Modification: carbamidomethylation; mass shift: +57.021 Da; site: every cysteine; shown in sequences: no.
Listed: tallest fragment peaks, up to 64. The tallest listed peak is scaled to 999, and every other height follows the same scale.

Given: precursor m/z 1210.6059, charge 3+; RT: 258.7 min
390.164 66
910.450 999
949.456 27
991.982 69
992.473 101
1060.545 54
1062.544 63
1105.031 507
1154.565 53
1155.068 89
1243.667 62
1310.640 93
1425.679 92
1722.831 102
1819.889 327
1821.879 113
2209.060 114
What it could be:
1. LSLYEIDDLLFVPEYPPSIDSYGGYVSLATHR (90%)
PTMs: none; Monoisotopic mass: 3628.7977 Da; Explained intensity: 91%; Backbone bonds with an ion: 10 of 31; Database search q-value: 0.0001; Source protein: Glycosyl transferase (PP_1786, Q88LZ0); Protein positions: 459-490; Species: Pseudomonas putida; Residues whose order the peaks leave open: L1-D8, L10-F11, P13-E14, P17-I19, S21-Y22, G23-R32
Labelled peaks:
1060.545 y10
1310.640 y12 +SY
1425.679 y13 +D
1722.831 y16 +PSI
1819.889 y17 +P
910.450 y17 2+
991.982 y18 2+ +Y
2209.060 y20 +PE
1105.031 y20 2+
1154.565 y21 2+ +V
949.456 b8
1062.544 b9 +L
390.164 PEY internal
1155.068 y21 2+ isotope

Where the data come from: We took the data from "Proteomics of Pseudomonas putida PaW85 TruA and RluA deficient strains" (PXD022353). The analysed material came from Pseudomonas putida KT2440. Sample details: strain: PaW85 (KT2440 isogenic); material: whole cells; genotype: wild type; medium: M9 glucose + casamino acids; time: mid-log phase. Protein digestion was performed with trypsin. Tandem mass spectra were obtained on LTQ Orbitrap XL.